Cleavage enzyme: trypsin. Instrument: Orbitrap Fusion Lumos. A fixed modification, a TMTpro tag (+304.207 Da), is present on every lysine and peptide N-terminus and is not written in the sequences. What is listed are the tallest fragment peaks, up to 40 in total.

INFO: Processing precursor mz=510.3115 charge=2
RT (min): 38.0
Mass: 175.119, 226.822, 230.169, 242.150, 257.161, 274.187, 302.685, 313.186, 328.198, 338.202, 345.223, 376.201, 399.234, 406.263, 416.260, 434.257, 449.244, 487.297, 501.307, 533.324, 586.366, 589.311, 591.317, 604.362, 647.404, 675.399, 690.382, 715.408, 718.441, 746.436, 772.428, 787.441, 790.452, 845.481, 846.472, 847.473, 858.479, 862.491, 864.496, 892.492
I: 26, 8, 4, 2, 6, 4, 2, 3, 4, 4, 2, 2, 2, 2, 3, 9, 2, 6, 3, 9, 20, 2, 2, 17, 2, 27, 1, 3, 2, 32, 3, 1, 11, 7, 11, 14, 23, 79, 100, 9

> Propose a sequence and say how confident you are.
  EVAAAVR (99%)

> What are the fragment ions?
  175.12 y1
  242.15 VAA internal
  257.16 y2-NH3
  274.19 y2
  313.19 VAAA internal
  328.20 y3-NH3
  345.22 y3
  399.23 y4-NH3
  406.26 a1
  416.26 y4
  434.26 b1
  487.30 y5
  501.31 prec-H2O²⁺
  533.32 b2
  586.37 y6
  604.36 b3
  647.40 a4
  675.40 b4
  718.44 a5
  746.44 b5

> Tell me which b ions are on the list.
b1, b2, b3, b4 and b5.

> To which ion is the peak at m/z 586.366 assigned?
The peak at m/z 586.366 belongs to y6, i.e. the last 6 residues (VAAAVR), charge 1+.

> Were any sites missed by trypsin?
Missed cleavages: none.

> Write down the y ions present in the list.
y1, y2, y3, y4, y5 and y6.